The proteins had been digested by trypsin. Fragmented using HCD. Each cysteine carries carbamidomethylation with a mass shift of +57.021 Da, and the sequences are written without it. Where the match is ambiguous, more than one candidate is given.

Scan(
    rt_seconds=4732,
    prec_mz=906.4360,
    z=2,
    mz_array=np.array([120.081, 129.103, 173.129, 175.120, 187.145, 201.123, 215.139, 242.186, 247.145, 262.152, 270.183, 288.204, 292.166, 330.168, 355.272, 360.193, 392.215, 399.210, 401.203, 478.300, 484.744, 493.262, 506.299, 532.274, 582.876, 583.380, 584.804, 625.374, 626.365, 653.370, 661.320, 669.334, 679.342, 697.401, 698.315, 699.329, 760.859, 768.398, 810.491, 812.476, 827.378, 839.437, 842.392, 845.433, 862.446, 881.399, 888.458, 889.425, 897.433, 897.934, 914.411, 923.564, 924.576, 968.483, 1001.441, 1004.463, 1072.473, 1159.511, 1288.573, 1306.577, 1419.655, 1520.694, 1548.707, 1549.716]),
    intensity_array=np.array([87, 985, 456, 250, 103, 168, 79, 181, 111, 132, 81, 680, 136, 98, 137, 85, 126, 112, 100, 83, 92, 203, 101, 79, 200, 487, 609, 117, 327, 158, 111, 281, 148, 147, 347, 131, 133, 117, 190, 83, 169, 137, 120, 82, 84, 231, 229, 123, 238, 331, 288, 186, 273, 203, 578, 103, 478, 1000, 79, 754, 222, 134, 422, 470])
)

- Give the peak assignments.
  175.120: y1 +R
262.152: y2 +S
399.210: y3 +H
827.378: y7
914.411: y8 +S
1001.441: y9 +S
1072.473: y10 +A
1159.511: y11 +S
1306.577: y12 +F
1419.655: y13 +L
760.859: y14(2+) +T
842.392: y15(2+) +Y
292.166: b2 +KY
506.299: b4 +TL
653.370: b5 +F
1288.573: y12-H2O
968.483: b9-NH3
484.744: b9-NH3(2+)
478.300: a4
625.374: a5
897.433: precursor-H2O(2+)
897.934: precursor-NH3(2+)
120.081: Imm-F

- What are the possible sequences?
  KYTLFSASSEGQNHSR (near certain)

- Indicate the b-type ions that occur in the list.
  b2, b4 and b5.

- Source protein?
  Gem-associated protein 5 (GEMIN5, Q8TEQ6), residues 320 to 335.

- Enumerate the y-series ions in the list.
  y1, y2, y3, y7, y8, y9, y10, y11, y12, y13, y14 and y15.

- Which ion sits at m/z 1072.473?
  Ion: y10. m/z: 1072.473. Corresponds to the last 10 residues (ASSEGQNHSR), charge 1+.